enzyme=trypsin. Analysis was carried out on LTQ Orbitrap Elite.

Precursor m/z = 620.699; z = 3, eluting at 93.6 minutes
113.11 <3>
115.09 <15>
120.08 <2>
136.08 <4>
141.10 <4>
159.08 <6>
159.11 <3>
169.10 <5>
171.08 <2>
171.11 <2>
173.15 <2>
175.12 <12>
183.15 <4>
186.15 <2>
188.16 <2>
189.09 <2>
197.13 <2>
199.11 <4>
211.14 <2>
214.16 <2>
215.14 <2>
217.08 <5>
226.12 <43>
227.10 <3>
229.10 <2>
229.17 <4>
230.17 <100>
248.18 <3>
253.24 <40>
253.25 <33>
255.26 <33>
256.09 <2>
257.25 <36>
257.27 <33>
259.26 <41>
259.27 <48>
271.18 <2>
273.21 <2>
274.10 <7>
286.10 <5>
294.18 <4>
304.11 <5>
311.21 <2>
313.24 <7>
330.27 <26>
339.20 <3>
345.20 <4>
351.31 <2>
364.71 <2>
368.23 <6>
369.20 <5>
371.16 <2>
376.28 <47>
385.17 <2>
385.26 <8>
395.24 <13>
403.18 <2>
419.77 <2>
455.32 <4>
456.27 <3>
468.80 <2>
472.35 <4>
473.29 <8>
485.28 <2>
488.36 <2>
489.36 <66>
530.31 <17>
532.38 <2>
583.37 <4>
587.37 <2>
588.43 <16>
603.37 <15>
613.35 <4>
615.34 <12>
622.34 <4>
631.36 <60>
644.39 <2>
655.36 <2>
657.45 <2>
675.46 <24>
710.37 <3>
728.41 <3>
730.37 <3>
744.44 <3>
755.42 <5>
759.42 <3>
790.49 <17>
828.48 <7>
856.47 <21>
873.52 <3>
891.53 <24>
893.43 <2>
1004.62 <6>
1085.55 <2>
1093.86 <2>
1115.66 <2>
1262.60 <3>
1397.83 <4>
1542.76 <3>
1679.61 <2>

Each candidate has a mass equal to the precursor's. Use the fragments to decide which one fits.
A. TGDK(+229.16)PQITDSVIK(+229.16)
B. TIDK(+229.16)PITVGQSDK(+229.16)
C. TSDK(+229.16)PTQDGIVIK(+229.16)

Choice A, TGDK(+229.16)PQITDSVIK(+229.16). Matched b and y ions per candidate: 14 for A, 2 for B and 5 for C.

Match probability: 0.99
Assigned peaks: b_2 159.08, intact tag 230.17, b_3-H2O 256.09, b_3 274.10, internal-TDS-H2O 286.10, internal-TDS 304.11, internal-PQI 339.20, b_5++ 364.71, y_1 376.28, internal-TDSV 403.18, b_7++ 485.28, y_2 489.36, internal-GDK(+229.16) 530.31, internal-K(+229.16)PQ 583.37, y_3 588.43, a_4 603.37, b_4-H2O 613.35, b_4 631.36, y_4-H2O 657.45, y_4 675.46, b_5 728.41, y_5 790.49, a_6 828.48, b_6 856.47, y_6-H2O 873.52, y_6 891.53, y_7 1004.62, y_8-NH3 1115.66